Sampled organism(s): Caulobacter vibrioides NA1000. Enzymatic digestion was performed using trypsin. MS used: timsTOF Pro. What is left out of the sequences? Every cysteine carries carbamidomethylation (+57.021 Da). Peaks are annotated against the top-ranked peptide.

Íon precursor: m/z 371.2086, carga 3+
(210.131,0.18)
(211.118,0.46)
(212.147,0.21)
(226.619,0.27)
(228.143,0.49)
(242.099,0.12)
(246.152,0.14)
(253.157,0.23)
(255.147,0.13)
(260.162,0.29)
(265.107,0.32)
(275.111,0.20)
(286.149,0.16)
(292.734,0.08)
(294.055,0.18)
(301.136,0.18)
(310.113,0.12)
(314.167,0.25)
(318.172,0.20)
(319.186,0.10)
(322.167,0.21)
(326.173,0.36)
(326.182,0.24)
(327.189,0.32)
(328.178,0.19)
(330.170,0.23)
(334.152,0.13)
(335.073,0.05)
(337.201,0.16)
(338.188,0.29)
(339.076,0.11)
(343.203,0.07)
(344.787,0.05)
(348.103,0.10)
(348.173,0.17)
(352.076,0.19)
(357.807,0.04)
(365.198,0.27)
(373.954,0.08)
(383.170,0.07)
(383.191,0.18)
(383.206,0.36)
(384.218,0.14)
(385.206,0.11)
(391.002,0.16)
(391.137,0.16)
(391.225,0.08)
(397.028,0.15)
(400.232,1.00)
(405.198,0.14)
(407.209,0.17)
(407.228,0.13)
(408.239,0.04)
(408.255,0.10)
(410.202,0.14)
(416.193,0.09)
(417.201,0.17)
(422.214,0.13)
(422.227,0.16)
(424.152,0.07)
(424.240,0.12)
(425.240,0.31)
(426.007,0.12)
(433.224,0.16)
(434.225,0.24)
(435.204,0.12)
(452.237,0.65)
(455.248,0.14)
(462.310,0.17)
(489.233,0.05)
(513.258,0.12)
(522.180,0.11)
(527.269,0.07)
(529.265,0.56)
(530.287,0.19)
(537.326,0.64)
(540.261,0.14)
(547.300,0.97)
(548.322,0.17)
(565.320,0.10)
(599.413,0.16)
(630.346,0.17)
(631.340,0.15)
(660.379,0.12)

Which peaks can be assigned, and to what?
b2-H2O 210.131; b2-NH3 211.118; b4++ 226.619; b2 228.143; y2 246.152; y3-NH3 326.182; a3 337.201; y3 343.203; b3-NH3 348.173; b3 365.198; y4-NH3 383.206; b7++ 385.206; y4 400.232; a4 424.240; b4-H2O 434.225; b4-NH3 435.204; b4 452.237; a5 537.326; y5 547.300; b5 565.320; y6 660.379

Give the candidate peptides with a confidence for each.
ARHSLFGPAR
Confidence in the match: 0.99

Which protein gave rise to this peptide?
TonB-dependent outer membrane receptor ChvT (chvT, A0A0H3CCA6), residues 474 to 483.

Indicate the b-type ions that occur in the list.
b2, b3, b4, b5 and b7.

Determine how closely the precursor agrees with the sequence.
Using the theoretical m/z of 371.2088, one obtains an error of -0.6 ppm.